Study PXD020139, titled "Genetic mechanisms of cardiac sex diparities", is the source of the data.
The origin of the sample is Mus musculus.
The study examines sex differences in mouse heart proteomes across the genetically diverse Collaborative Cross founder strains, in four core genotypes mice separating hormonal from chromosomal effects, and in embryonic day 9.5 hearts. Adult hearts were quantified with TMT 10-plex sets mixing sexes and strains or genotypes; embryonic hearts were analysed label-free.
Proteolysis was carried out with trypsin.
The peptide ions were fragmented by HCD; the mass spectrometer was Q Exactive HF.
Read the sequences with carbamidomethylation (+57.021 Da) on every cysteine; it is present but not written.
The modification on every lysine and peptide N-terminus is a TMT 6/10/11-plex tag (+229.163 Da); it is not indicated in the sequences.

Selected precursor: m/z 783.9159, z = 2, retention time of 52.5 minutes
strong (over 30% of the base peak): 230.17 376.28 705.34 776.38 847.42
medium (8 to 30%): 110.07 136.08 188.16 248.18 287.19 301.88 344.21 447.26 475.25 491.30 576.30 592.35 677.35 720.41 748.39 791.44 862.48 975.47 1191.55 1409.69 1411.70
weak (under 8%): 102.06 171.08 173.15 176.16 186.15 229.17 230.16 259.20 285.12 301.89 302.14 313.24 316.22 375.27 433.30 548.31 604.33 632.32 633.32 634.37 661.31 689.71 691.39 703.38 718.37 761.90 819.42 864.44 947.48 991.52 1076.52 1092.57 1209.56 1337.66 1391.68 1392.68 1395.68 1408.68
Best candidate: GGMTEAAQTDK
Certainty: 99%
Modifications: only the fixed ones
Elemental formula: C59[13C]8H113N15[15N]2O23S
Theoretical neutral mass: 1565.8125 Da
Mass error: +3.0 ppm
Share of listed intensity explained: 71%
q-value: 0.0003
Protein match: BAG family molecular chaperone regulator 3 (Bag3, Q9JLV1)
Protein positions: 142-152
Residues whose order the peaks leave open: none
Explained peaks: imm. E at 102.06; tag ion at 230.17; a1 at 259.20; b1 at 287.19; TEA internal at 302.14; a2 at 316.22; b2 at 344.21; y1 at 376.28; a3 at 447.26; b3 at 475.25; y2 at 491.30; a4 at 548.31; b4 at 576.30; y3 at 592.35; a5 at 677.35; y4-NH3 at 703.38; b5 at 705.34; y4 at 720.41; a6 at 748.39; b6 at 776.38; y5 at 791.44; a7 at 819.42; b7 at 847.42; y6 at 862.48; a8 at 947.48; b8 at 975.47; y7 at 991.52; b9 at 1076.52; y8 at 1092.57; b10 at 1191.55